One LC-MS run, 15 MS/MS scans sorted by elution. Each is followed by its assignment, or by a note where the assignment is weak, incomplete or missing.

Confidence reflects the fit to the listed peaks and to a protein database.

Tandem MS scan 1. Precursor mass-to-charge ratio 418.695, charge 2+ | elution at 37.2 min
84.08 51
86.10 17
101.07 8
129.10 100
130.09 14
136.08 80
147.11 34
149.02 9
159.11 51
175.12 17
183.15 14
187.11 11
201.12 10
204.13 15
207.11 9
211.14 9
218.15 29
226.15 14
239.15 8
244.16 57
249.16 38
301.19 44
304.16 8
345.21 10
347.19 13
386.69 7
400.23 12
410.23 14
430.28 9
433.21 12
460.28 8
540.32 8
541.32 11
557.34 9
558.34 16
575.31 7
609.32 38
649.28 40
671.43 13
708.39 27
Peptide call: M(+15.99)NDIAEK, 85%
Formula: C33H57N9O14S
Fragment annotation:
ion	m/z
imm. K-NH3	84.08
imm. L/I	86.10
y1-H2O	129.10
y1-NH3	130.09
y1	147.11
y3	347.19
prec-CH4SO²⁺	386.69
y4	460.28
y5	575.31

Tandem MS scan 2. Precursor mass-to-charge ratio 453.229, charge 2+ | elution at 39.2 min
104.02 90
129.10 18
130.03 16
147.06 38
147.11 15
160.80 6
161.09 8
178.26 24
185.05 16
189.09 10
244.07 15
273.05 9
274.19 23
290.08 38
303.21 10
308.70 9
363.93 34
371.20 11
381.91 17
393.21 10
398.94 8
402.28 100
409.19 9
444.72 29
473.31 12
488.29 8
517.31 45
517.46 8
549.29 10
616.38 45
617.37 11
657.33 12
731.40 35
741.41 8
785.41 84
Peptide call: C[+71.0371]DVDVRK, 90%
Fragment annotation:
ion	m/z
y1-H2O	129.10
a1	147.06
y1	147.11
b2	290.08
y2	303.21
y5²⁺	308.70
y3	402.28
prec-NH3²⁺	444.72
y4	517.31
y5	616.38
y6	731.40

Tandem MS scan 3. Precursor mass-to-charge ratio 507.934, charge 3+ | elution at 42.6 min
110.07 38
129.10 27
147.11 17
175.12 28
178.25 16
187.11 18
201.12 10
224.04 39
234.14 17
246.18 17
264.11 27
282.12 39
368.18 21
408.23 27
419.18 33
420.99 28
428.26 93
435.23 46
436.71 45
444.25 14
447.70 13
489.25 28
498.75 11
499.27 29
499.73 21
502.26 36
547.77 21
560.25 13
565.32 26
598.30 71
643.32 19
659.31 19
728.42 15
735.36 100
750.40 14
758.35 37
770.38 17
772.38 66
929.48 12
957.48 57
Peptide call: RQTSEGLGQHPVGR, 90%
Formula: C62H104N24O21
Fragment annotation:
ion	m/z
imm. H	110.07
y1	175.12
y4	428.26
prec-NH3³⁺	502.26
b10²⁺	547.77
y5	565.32
b6	659.31
y7	750.40
b7	772.38
a9	929.48
b9	957.48

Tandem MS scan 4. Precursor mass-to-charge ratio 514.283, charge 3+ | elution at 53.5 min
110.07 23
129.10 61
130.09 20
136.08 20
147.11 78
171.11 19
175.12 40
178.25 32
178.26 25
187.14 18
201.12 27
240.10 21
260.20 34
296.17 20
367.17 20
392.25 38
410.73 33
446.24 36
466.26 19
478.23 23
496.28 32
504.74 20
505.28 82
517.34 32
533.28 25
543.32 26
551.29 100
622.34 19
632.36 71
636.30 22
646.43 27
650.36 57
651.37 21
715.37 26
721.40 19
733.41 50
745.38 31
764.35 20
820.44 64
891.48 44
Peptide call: GAHTIAVASTDEKLK, 99%
Formula: C66H113N19O23
Fragment annotation:
ion	m/z
imm. H	110.07
y1-H2O	129.10
y1-NH3	130.09
y1	147.11
int(AV)	171.11
y2	260.20
b4	367.17
y7²⁺	410.73
y8²⁺	446.24
y4	517.34
b6-H2O	533.28
b6	551.29
y5	632.36
b7	650.36
b8	721.40
y6	733.41
y7	820.44
y8	891.48

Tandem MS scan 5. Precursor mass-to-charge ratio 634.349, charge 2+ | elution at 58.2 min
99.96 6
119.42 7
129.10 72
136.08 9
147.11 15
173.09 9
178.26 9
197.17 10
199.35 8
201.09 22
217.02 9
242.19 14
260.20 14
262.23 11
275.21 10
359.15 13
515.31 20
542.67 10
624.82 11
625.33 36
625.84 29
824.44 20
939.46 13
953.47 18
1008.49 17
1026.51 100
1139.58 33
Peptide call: KISSSYSPSALK, 99%
Formula: C56H94N14O19
Fragment annotation:
ion	m/z
y1-H2O	129.10
imm. Y	136.08
y1	147.11
b2	242.19
y2	260.20
y5	515.31
prec-H2O²⁺	625.33
prec-NH3²⁺	625.84
y9	939.46
b10	1008.49
y10	1026.51
y11	1139.58

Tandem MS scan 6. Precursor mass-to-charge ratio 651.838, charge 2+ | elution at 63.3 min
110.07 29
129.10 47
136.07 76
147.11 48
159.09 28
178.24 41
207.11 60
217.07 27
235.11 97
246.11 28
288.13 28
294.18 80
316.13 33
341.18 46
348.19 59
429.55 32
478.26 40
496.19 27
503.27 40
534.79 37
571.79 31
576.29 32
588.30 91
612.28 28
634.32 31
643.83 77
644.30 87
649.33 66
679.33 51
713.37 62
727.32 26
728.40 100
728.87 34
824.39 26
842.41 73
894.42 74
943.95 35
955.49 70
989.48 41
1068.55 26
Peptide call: AYIIEHSINDK, 99%
Formula: C58H91N15O19
Fragment annotation:
ion	m/z
imm. H	110.07
y1-H2O	129.10
imm. Y	136.07
y1	147.11
a2	207.11
b2	235.11
b3	348.19
y9²⁺	534.79
y5	576.29
y6	713.37
y7-H2O	824.39
y7	842.41
y8	955.49
y9	1068.55

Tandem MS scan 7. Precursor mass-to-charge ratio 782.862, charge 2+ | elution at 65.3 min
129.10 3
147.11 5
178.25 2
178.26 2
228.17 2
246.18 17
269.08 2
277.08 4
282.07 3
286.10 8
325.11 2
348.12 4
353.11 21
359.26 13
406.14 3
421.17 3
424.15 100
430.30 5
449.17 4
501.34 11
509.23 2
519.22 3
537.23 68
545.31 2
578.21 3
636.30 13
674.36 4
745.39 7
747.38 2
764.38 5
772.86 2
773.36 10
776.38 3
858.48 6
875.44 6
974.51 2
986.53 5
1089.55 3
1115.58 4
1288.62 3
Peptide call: M(+15.99)EAQDVVQDDALSK, 90%
Formula: C63H105N17O27S
Fragment annotation:
ion	m/z
y1-H2O	129.10
y1	147.11
b2	277.08
b3	348.12
y12-NH3²⁺	636.30
y7	776.38
y8	875.44
y9	974.51
y10	1089.55
y12	1288.62

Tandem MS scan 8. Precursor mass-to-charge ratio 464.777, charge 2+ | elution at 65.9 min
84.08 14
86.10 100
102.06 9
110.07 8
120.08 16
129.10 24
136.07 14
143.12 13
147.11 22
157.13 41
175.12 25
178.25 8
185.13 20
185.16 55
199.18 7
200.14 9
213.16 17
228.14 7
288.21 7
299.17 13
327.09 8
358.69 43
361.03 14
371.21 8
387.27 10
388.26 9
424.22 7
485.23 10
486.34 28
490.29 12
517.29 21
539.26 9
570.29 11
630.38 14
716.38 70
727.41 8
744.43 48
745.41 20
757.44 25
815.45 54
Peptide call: IANIEQIK, 99%
Formula: C41H73N11O13
Fragment annotation:
ion	m/z
imm. K-NH3	84.08
imm. L/I	86.10
imm. E	102.06
y1-H2O	129.10
y1	147.11
a2	157.13
b2	185.13
b3	299.17
y3	388.26
int(NIEQ)	485.23
y4	517.29
y5	630.38
y6-NH3	727.41
y6	744.43
y7	815.45

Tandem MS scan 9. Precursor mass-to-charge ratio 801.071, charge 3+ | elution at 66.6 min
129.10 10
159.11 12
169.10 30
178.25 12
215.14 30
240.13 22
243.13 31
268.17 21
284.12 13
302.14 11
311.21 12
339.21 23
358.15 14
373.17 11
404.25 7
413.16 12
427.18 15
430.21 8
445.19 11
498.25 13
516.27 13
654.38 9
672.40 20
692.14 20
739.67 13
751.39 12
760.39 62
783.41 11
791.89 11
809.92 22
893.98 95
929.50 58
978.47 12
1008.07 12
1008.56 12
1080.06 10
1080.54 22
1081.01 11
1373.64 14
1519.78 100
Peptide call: LEDSVAPAVPTETIKEDSDEKK, 90%
Formula: C102H169N25O41
Fragment annotation:
ion	m/z
y1-H2O	129.10
int(AP)	169.10
a2	215.14
int(APA)	240.13
b2	243.13
int(VAP)	268.17
b3	358.15
int(KED)	373.17
y3	404.25
b4-H2O	427.18
b4	445.19
y13-H2O²⁺	751.39
y13²⁺	760.39
y14²⁺	809.92
y8	978.47
y20²⁺	1080.06
b11	1080.54
y13	1519.78

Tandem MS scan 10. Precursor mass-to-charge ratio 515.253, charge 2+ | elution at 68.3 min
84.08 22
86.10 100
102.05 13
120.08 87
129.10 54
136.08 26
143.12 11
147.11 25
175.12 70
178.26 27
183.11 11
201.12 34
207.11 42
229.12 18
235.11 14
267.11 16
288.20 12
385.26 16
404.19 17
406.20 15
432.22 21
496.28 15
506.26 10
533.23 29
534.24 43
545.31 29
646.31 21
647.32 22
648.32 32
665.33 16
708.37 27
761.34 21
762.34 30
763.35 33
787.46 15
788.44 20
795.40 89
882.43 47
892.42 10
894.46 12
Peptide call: FSSYLQER, 99%
Formula: C46H68N12O15
Fragment annotation:
ion	m/z
imm. L/I	86.10
imm. E	102.05
imm. F	120.08
imm. Y	136.08
y1	175.12
a2	207.11
b2	235.11
y3	432.22
y4	545.31
y5	708.37
y6	795.40
y7	882.43

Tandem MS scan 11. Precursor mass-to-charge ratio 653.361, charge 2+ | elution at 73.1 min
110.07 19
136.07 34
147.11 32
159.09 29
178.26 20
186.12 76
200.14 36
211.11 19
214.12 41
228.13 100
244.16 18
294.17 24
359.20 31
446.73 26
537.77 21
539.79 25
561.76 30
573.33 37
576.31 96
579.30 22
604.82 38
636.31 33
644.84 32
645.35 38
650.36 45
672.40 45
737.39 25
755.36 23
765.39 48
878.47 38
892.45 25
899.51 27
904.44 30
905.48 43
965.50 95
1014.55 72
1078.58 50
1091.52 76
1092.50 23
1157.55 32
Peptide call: INISIDYKPSR, 99%
Formula: C58H96N16O18
Fragment annotation:
ion	m/z
imm. Y	136.07
a2	200.14
b2-NH3	211.11
b2	228.13
y3	359.20
y9²⁺	539.79
prec-NH3²⁺	644.84
y5	650.36
y6	765.39
y7	878.47
y8	965.50
y9	1078.58

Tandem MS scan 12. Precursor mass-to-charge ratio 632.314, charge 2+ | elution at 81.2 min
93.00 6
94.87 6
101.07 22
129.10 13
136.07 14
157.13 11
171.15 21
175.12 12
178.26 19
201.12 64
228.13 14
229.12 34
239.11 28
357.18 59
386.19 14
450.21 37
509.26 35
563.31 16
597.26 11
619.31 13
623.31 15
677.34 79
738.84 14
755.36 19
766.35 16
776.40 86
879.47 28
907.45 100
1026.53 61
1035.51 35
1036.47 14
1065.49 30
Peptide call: DLQMVNITC[+71.0371]R, 90%
Fragment annotation:
ion	m/z
imm. Q	101.07
y1	175.12
a2	201.12
int(NI)	228.13
b2	229.12
b3	357.18
y3	450.21
prec-H2O²⁺	623.31
y5	677.34
y6	776.40
y7	907.45
y8	1035.51

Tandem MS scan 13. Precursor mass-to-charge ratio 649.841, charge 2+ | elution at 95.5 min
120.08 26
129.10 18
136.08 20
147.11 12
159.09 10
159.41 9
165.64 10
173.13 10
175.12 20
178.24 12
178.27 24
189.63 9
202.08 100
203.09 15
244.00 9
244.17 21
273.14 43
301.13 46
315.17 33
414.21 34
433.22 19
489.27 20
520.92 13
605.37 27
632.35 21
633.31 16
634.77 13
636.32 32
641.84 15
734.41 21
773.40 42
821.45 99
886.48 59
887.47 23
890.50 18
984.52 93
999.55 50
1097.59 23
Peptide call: SNLYSEFAVIR, 99%
Formula: C59H91N15O18
Fragment annotation:
ion	m/z
imm. F	120.08
imm. Y	136.08
y1	175.12
b2	202.08
b3	315.17
y5	605.37
y6	734.41
y7	821.45
y8	984.52
y9	1097.59

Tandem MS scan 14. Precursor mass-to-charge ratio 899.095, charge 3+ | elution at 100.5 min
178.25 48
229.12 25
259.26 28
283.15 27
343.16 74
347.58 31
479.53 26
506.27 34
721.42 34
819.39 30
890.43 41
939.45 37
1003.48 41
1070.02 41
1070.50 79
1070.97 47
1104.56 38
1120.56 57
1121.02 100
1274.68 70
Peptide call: LDNLTSC[+71.0371]FTSMHGLTLAADTEIDR, 90%
Fragment annotation:
ion	m/z
b2	229.12
b3	343.16
y7	819.39
y8	890.43
y17²⁺	939.45
y19²⁺	1070.02
y10	1104.56
y12	1274.68

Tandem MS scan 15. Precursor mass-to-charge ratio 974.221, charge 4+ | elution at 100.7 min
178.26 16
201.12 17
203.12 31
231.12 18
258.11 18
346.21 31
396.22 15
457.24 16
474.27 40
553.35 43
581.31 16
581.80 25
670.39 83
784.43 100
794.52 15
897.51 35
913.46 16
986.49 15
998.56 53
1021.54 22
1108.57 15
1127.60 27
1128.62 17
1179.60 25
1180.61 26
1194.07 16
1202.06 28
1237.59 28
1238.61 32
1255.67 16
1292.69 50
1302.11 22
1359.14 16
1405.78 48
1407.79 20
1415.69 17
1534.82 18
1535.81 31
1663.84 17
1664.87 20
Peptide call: MVYNEESIVLLEASNDDDAFLEDKDEDIKPIAPR, 60%
Fragment annotation:
ion	m/z
a2	203.12
b2	231.12
y5	553.35
y7	794.52
y21²⁺	1202.06
y22²⁺	1237.59
y23²⁺	1302.11

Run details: Sample conditions: organism: Saccharomyces cerevisiae. Protease used: trypsin. The peptide ions were fragmented by HCD.